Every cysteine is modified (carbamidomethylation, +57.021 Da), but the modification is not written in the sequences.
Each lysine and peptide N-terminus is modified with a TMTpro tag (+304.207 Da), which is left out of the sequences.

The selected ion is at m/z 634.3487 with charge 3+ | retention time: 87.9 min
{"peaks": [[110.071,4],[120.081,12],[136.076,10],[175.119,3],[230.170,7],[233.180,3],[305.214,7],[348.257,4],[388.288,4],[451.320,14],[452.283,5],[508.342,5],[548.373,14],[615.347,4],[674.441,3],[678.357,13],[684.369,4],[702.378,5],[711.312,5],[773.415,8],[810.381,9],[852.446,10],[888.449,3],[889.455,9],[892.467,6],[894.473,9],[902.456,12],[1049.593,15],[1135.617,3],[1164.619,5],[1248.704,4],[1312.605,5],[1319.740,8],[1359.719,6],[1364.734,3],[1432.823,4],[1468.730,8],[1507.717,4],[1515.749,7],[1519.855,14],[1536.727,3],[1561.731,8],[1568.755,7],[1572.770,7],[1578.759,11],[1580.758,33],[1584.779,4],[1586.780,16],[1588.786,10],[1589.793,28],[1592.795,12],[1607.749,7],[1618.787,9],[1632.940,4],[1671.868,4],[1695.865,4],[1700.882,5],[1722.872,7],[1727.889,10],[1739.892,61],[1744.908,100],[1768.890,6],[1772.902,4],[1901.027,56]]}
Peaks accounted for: -
Call: no peptide assigned

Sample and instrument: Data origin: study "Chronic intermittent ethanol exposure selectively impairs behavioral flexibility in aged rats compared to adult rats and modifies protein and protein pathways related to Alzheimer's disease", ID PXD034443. Organism of origin: Rattus norvegicus. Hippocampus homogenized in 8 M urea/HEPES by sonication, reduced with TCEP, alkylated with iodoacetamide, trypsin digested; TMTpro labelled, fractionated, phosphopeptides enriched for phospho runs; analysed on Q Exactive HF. Proteolysis was carried out with trypsin. MS instrument: Q Exactive HF.